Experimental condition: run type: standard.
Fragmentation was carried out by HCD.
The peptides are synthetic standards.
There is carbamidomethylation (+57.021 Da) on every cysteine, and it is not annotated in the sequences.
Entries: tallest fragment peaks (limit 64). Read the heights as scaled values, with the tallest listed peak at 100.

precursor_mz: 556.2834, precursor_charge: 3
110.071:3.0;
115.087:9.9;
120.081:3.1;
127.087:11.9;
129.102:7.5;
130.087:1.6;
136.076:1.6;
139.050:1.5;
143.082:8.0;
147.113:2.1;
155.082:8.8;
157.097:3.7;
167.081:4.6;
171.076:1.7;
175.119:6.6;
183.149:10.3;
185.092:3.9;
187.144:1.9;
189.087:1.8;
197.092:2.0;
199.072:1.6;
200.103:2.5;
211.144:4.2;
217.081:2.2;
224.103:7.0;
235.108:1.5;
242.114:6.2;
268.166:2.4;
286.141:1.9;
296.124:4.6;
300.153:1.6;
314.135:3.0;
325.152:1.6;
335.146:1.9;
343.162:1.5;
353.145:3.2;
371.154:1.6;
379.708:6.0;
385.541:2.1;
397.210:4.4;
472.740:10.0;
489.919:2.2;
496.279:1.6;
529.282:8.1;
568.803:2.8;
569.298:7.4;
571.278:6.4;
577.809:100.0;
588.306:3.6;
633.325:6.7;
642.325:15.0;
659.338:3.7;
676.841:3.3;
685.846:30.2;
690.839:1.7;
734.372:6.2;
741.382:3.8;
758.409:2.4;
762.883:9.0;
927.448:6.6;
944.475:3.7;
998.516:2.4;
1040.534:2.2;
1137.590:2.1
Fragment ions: y(1)+ +R 175.12; y(2)+ +C 335.15; y(4)+ +PR 588.31; y(5)+ +A 659.34; y(6)+ +V 758.41; y(6)++ 379.71; y(8)+ +GE 944.48; y(8)++ 472.74; y(9)++ +L 529.28; y(10)++ +P 577.81; y(11)++ +E 642.33; y(12)++ +S 685.85; y(13)++ +P 734.37; y(13)+++ 489.92; y(14)++ +G 762.88; b(2)+ +AA 143.08; b(3)+ +G 200.10; y(4)-NH3+ 571.28; y(4)-NH3++ 286.14; y(6)-NH3+ 741.38; y(8)-NH3+ 927.45; y(9)-NH3+ 1040.53; y(10)-NH3+ 1137.59; y(10)-H2O++ 568.80; y(10)-NH3++ 569.30; y(11)-H2O++ 633.33; y(12)-H2O++ 676.84; a(2)+ 115.09; internal GP-CO 127.09; internal GP 155.08; internal PS-CO 157.10; internal PS-H2O 167.08; internal PL-CO 183.15; internal PS 185.09; internal SE-CO 189.09; internal SE-H2O 199.07; internal PL 211.14; internal SE 217.08; internal GPS-H2O 224.10; internal GPS 242.11; internal PLG 268.17; internal PSE-H2O 296.12; internal LGE 300.15; internal PSE 314.14; internal GPSE 371.15; internal EPLG 397.21; internal PLGEV 496.28
Best match: AAGPSEPLGEVAPRCR
Posterior probability: 0.99
Modifications: only the fixed ones | Elemental formula: C69H115N23O23S | Calculated monoisotopic mass: 1665.8257 Da | Precursor error: +1.6 ppm | Matched intensity: 90% | Cleavages seen: 12 of 15 | Measured neutral mass: 1665.828 Da | Order taken from the database: G9-E10, P13-R14